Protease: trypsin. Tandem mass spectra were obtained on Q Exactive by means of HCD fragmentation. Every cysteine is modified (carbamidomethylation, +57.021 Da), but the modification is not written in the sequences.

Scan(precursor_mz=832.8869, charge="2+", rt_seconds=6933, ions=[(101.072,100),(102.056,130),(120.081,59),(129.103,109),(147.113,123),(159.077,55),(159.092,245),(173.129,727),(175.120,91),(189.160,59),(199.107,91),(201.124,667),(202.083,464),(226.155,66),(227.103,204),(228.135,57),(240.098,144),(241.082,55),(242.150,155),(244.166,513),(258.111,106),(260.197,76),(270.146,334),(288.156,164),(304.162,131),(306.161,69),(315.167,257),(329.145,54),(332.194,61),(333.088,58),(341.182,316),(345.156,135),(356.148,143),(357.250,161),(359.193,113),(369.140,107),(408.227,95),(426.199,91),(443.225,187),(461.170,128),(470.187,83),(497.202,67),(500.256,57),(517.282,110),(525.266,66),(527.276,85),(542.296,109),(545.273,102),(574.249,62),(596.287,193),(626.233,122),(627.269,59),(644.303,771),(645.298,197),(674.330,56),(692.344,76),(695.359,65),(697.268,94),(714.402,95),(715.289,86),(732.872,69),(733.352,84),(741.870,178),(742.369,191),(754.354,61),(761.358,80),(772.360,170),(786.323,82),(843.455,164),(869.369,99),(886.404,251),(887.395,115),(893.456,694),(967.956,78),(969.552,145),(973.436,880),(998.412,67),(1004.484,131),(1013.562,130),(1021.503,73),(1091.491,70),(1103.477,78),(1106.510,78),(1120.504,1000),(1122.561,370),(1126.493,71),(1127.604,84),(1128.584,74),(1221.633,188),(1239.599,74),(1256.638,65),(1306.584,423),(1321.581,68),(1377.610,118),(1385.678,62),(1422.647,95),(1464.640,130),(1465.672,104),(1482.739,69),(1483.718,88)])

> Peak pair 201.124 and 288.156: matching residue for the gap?
The observed gap, 87.032, agrees with the residue mass of serine (S), 87.032.

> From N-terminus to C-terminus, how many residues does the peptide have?
14 residues in total.

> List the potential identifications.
{"SLSAWFSNQPNEER": "99%"}

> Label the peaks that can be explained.
y1 at 175.12, y2 at 304.16, y5 at 644.30, y6 at 772.36, y7 at 886.40, y8 at 973.44, y9 at 1120.50, y10 at 1306.58, y11 at 1377.61, y12 at 1464.64, b2 at 201.12, b3 at 288.16, b4 at 359.19, b5 at 545.27, b6 at 692.34, y5-NH3 at 627.27, y6-H2O at 754.35, y7-NH3 at 869.37, y9-NH3 at 1103.48, b3-H2O at 270.15, b4-H2O at 341.18, b6-H2O at 674.33, b7-H2O at 761.36, a2 at 173.13, a5 at 517.28, internal SA at 159.08, internal SN at 202.08, internal SAW at 345.16, internal PNEE at 470.19, immonium Q at 101.07, immonium E at 102.06, immonium F at 120.08, immonium W at 159.09

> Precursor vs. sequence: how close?
Theoretical m/z = 832.8868, thus error = +0.1 ppm.

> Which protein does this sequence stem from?
NLR family member X1 (NLRX1, A0A8V0ZYD5, Gallus gallus), residues 138 to 151.

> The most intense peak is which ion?
m/z 1120.504 = y9; the last 9 residues (FSNQPNEER), charge 1+.

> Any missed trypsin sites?
Zero.